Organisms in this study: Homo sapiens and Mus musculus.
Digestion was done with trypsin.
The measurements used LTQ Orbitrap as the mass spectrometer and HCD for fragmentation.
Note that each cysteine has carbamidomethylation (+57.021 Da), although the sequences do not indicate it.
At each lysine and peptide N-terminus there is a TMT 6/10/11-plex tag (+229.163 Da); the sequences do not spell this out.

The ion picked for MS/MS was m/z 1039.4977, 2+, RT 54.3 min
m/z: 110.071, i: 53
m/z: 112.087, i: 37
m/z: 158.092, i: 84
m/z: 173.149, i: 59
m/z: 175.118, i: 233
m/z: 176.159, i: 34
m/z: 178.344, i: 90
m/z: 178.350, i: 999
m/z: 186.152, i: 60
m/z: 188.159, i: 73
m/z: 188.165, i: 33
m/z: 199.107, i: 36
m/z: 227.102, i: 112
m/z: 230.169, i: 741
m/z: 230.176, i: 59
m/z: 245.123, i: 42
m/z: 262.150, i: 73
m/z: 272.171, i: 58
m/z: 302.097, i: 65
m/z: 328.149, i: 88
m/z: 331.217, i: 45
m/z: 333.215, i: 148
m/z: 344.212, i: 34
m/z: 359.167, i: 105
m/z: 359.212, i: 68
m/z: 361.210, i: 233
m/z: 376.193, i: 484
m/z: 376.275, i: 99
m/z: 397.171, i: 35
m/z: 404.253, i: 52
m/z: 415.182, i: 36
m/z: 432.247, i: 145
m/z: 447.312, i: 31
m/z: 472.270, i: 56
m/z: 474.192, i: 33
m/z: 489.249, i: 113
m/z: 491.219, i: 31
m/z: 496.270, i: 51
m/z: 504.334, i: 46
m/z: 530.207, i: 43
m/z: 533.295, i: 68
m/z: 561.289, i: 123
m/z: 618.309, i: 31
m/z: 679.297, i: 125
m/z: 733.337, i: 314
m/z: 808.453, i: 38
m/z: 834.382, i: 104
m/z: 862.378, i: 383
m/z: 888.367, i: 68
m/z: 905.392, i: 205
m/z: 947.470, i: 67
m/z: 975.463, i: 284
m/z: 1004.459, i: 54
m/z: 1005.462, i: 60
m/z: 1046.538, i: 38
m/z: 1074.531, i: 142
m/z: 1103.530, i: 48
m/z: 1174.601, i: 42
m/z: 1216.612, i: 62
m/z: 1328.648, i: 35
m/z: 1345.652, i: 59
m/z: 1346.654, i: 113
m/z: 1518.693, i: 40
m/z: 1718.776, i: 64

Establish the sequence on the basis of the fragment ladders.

Neutral mass 2076.981 Da (precursor m/z 1039.4977, 2+).

Starting from water plus a proton (19.018), the y series reads from the C-terminus:
y1 175.118: +156.100 = R
y2 262.150: +87.032 = S
y3 376.193: +114.043 = N
y4 491.219: +115.026 = D
y6 679.297: +188.078 = possibly G + M, or S + T
y8 905.392: +226.095 = possibly E + P
y9 1004.459: +99.067 = V
y10 1103.530: +99.071 = V
y11 1216.612: +113.082 = L/I
y12 1345.652: +129.040 = E
The last y ion falls 732.34 short of MH+, which corresponds to an unread stretch

b series, N-terminal residue first, counted from a proton (1.007):
b1 361.210: +360.203 = M with the terminal +229.16
b2 432.247: +71.037 = A
b3 561.289: +129.042 = E
b4 618.309: +57.020 = G
b5 733.337: +115.028 = D
b6 862.378: +129.041 = E
b7 975.463: +113.085 = L/I
b8 1074.531: +99.068 = V

Sequence with mass gaps: MAEGDELVV<226.095><188.078>DNSR. L is written for L/I.

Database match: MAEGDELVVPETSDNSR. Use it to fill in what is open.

226.095: PE, 226.095 by calculation
188.078: TS, 188.080 by calculation
Calculated mass 2076.984 Da; observed 2076.981 Da.

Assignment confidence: 0.99
Peak labels: 112.087 (Imm-R-NH3), 158.092 (y1-NH3), 175.118 (y1), 199.107 (int. PE-CO), 227.102 (int. PE), 230.169 (whole tag), 245.123 (y2-NH3), 262.150 (y2), 302.097 (int. EGD), 328.149 (int. PET), 333.215 (a1), 359.167 (y3-NH3), 361.210 (b1), 376.193 (y3), 404.253 (a2), 415.182 (int. GDEL), 432.247 (b2), 474.192 (y4-NH3), 491.219 (y4), 530.207 (int. PETSD), 533.295 (a3), 561.289 (b3), 618.309 (b4), 679.297 (y6), 733.337 (b5), 834.382 (a6), 862.378 (b6), 888.367 (y8-NH3), 905.392 (y8), 947.470 (a7), 975.463 (b7), 1004.459 (y9), 1005.462 (y9 13C), 1046.538 (a8), 1074.531 (b8), 1103.530 (y10), 1216.612 (y11), 1345.652 (y12)